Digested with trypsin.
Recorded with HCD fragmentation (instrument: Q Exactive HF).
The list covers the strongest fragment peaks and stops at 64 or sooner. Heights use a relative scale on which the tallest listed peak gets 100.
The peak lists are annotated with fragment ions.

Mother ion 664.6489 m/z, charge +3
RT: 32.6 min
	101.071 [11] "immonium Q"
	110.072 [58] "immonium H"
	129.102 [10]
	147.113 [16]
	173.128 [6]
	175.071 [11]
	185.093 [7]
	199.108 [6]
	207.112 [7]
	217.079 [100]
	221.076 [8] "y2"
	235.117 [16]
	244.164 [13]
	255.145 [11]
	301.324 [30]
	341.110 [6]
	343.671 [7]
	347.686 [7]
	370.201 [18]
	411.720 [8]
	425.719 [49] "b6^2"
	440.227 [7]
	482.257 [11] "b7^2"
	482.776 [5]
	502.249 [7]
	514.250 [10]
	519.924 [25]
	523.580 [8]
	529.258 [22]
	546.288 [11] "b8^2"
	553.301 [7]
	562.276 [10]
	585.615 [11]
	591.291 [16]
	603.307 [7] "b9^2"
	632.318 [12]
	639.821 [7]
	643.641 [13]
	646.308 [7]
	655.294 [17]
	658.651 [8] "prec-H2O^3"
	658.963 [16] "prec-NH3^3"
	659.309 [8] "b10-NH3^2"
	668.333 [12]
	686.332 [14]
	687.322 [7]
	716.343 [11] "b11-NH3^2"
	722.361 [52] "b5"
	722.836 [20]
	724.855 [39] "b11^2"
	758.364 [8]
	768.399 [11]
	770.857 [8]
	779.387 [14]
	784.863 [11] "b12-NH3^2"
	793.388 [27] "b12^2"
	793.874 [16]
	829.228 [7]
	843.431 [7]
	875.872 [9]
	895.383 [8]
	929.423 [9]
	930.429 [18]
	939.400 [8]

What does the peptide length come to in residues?
The peptide has 16 residues.

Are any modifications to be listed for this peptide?
No, nothing to report.

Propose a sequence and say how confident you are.
1. IERWHQLQNENHVSSD (confidence 99%)

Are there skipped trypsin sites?
It contains 1, located after R3.

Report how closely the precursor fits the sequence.
Referenced to the computed m/z of 664.6488, the error is +0.2 ppm.